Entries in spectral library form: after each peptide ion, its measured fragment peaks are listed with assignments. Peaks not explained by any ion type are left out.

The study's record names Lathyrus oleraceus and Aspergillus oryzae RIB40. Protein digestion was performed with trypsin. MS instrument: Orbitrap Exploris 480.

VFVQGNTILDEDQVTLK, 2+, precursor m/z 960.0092
* 120.08	24 immonium F
* 147.11	11 y1
* 219.15	61 a2
* 228.13	22 VQ internal
* 247.14	100 b2
* 260.20	7 y2
* 300.13	6 QGN internal
* 346.21	14 b3
* 361.25	16 y3
* 375.20	10 FVQ internal
* 460.31	14 y4
* 531.30	7 b5
* 571.35	8 y5-NH3
* 588.37	9 y5
* 703.40	9 y6
* 729.36	9 b7-NH3
* 746.38	9 b7
* 778.91	8 y14-NH3 2+
* 832.44	15 y7
* 947.47	32 y8
* 1060.55	68 y9
* 1173.63	25 y10
* 1274.69	26 y11
* 1388.72	15 y12
* 1428.73	15 y13-NH3
* 1445.76	58 y13
* 1556.79	19 y14-NH3
* 1573.82	13 y14
Certainty: firm, 99%